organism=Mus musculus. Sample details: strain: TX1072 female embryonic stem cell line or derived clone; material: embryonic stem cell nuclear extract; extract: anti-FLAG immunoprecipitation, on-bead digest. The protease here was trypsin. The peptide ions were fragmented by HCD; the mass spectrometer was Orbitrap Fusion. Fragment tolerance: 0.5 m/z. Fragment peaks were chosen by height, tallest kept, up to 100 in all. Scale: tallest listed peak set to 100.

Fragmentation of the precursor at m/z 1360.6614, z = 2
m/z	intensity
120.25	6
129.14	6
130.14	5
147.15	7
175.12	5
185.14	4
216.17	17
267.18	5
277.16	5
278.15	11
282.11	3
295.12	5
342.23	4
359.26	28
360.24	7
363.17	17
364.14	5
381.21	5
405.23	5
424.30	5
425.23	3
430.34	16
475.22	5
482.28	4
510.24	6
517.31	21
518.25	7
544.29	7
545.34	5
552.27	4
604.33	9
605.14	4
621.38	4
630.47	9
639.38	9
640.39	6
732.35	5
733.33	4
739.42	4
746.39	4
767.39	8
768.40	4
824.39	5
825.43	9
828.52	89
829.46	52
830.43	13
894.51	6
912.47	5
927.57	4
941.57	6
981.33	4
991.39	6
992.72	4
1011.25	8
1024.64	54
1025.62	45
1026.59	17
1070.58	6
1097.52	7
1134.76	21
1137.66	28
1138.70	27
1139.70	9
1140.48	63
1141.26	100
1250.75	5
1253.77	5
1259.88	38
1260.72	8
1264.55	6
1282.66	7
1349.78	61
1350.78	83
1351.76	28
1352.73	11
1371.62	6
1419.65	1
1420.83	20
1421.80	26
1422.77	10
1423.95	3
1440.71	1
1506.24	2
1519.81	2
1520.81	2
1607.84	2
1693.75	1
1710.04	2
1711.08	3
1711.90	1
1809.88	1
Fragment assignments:
| m/z | ion |
|---|---|
| 175.12 | y1 +R |
| 359.26 | y3 +PS |
| 430.34 | y4 +A |
| 517.31 | y5 +S |
| 630.47 | y6 +L |
| 828.52 | y8 +PT |
| 927.57 | y9 +V |
| 1024.64 | y10 +P |
| 1137.66 | y11 +L |
| 1349.78 | y13 +PD |
| 1420.83 | y14 +A |
| 216.17 | b2 +SQ |
| 363.17 | b3 +F |
| 510.24 | b4 +F |
| 639.38 | b5 +E |
| 768.40 | b6 +Q(deam) |
| 825.43 | b7 +G |
| 912.47 | b8 +S |
| 1371.62 | b13 |
| 342.23 | y3-NH3 |
| 621.38 | b5-H2O |
| 894.51 | b8-H2O |
| 981.33 | b9-H2O |
| 1097.52 | b10-NH3 |
| 1282.66 | b12-H2O |
| 482.28 | a4 |
| 1440.71 | a14 |
| 120.25 | imm F |
| 360.24 | y3 13C |
| 364.14 | b3 13C |
| 518.25 | y5 13C |
| 829.46 | y8 13C |
| 1025.62 | y10 13C |
Possible sequences:
  SQFFEQ(deam)GSSDSVAPDLPVPTLSAPSR, 0.80
  SQFFEQGSSDSVAPDLPVPTLSAPSR selected as M+1, 0.05
Deamidation and a 13C precursor both add about 1 Da.
Protein: LIM domain only 7 (Lmo7, E9PYF4) | Position in protein: 1191-1216